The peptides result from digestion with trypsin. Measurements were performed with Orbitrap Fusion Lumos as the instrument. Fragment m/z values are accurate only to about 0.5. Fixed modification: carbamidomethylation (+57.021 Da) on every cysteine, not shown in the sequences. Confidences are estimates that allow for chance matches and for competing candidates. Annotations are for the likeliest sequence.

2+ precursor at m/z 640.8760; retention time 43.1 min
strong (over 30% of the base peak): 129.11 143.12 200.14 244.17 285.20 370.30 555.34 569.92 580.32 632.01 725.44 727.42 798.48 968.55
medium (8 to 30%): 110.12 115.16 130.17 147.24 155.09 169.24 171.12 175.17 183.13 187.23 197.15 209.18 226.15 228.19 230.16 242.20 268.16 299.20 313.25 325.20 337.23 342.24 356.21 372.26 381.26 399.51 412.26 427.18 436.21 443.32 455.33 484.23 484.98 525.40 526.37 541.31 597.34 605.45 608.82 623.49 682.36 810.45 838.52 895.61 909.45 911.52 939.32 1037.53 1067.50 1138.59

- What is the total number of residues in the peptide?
  13 residues long.

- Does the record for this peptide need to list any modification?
  No, nothing to report.

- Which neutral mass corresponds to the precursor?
  1279.737 Da, obtained as 2 × (m/z − 1.00728).

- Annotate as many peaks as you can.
  y1 +K	147.24
y2 +P	244.17
y3 +K	372.26
y4 +A	443.32
y5 +H	580.32
y6 +F	727.42
y7 +A	798.48
y8 +I	911.52
y9 +G	968.55
y9^2	484.98
y10^2 +L	541.31
y11 +G	1138.59
y11^2	569.92
y12^2 +A	605.45
b2 +AA	143.12
b3 +G	200.14
b4 +L	313.25
b5 +G	370.30
b9	838.52
b10 +A	909.45
b11 +K	1037.53
y1-H2O	129.11
y2-H2O	226.15
a2	115.16
a4	285.20
a5	342.24
a9	810.45
a6 or b10^2	455.33
precursor-H2O^2	632.01
H immonium	110.12

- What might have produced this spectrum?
  #1 AAGLGIAFHAKPK, 99%